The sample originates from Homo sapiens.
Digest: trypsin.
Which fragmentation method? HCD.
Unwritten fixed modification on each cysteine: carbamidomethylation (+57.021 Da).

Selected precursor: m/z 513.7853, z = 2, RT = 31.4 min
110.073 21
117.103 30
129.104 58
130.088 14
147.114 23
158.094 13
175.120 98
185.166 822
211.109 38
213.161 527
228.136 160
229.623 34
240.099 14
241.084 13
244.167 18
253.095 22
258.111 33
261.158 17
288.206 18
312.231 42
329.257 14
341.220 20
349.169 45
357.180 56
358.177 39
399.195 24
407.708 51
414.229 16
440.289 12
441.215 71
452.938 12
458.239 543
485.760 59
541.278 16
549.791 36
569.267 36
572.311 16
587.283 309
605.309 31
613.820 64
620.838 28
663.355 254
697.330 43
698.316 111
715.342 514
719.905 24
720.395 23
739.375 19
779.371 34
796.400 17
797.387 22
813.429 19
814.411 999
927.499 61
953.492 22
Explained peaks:
* 158.094 = y_1-NH3
* 175.120 = y_1
* 185.166 = a_2
* 213.161 = b_2
* 228.136 = int(VQ)
* 229.623 = y_4^2
* 258.111 = int(QQ[Deamidated])
* 312.231 = b_3
* 341.220 = int(IVQ)
* 349.169 = y_6-H2O^2
* 357.180 = int(VQQ[Deamidated])
* 358.177 = y_6^2
* 399.195 = y_7-NH3^2
* 407.708 = y_7^2
* 440.289 = b_4
* 441.215 = y_4-NH3
* 458.239 = y_4
* 569.267 = y_5-H2O
* 587.283 = y_5
* 697.330 = y_6-H2O
* 698.316 = y_6-NH3
* 715.342 = y_6
* 796.400 = y_7-H2O
* 797.387 = y_7-NH3
* 814.411 = y_7
* 927.499 = y_8
Peptide matches:
  VIVQQ[Deamidated]PGER [99%]
Mods: deamidation on Q5
Molecular formula: C44H75N13O15
Calculated monoisotopic mass: 1025.5506 Da
Error: +5.3 ppm
Explained intensity: 83%
Species: Homo sapiens
Residues the ladder does not order: P6-E8